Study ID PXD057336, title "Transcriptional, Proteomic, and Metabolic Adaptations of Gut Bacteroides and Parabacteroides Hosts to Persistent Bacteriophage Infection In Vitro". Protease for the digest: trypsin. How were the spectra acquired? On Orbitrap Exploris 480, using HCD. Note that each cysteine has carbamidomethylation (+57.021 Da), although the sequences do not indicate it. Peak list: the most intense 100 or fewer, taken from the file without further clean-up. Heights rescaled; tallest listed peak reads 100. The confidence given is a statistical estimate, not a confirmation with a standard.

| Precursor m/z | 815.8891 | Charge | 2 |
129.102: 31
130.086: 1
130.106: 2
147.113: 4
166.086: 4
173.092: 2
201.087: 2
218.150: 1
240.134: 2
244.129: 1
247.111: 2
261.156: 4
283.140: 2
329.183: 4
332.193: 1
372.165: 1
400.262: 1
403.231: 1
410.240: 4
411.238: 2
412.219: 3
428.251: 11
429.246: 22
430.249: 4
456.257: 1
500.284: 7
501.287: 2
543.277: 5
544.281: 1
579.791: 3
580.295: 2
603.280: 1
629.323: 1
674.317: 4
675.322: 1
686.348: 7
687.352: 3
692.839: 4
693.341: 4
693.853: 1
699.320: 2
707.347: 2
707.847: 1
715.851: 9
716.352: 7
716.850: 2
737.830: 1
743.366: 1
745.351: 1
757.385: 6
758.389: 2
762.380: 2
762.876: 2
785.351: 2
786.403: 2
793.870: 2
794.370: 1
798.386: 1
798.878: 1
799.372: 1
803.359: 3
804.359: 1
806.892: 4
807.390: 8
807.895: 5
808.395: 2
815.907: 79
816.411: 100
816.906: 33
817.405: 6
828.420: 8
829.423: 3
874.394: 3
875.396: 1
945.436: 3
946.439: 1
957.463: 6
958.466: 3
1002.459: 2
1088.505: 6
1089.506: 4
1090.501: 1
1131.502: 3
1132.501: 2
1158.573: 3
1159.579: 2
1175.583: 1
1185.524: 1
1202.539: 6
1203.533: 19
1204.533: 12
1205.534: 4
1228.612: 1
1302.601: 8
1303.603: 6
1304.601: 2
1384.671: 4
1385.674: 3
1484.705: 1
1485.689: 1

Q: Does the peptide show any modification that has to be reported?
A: No, none.

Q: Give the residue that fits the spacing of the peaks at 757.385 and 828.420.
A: It works out to 71.035, which fits alanine (A) (residue mass 71.037).

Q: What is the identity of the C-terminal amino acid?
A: The residue is lysine (K).

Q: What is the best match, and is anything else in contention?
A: {"AEKVDMEAAGEAPANK": "very strong"}

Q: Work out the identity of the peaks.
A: 129.102 y1-H2O, 130.086 y1-NH3, 130.106 y1-H2O+i, 147.113 y1, 173.092 a2, 201.087 b2, 240.134 APA internal, 244.129 y2-NH3, 261.156 y2, 283.140 PAN internal, 329.183 b3, 332.193 y3, 410.240 b4-H2O, 411.238 y4-H2O, 412.219 y4-NH3, 428.251 b4, 429.246 y4, 430.249 y4+i, 500.284 y5, 501.287 y5+i, 543.277 b5, 544.281 b5+i, 629.323 y6, 674.317 b6, 675.322 b6+i, 686.348 y7, 687.352 y7+i, 715.851 y14²⁺, 716.352 y14²⁺+i, 716.850 y14²⁺+2i, 757.385 y8, 758.389 y8+i, 785.351 b7-H2O, 803.359 b7, 804.359 b7+i, 806.892 precursor-H2O²⁺, 807.390 precursor-H2O²⁺+i, 807.895 precursor-H2O²⁺+2i, 808.395 precursor-H2O²⁺+3i, 828.420 y9, 829.423 y9+i, 874.394 b8, 875.396 b8+i, 945.436 b9, 946.439 b9+i, 957.463 y10, 958.466 y10+i, 1002.459 b10, 1088.505 y11, 1089.506 y11+i, 1090.501 y11+2i, 1131.502 b11, 1132.501 b11+i, 1202.539 b12, 1203.533 y12, 1204.533 y12+i, 1205.534 y12+2i, 1302.601 y13, 1303.603 y13+i, 1304.601 y13+2i
Probable co-eluting peptide: ARLDKSDEEAINAAK, charge 2, m/z 815.92; its peaks: 218.150 y2, 403.231 y4, 456.257 b4, 1175.583 y11, 1228.612 b11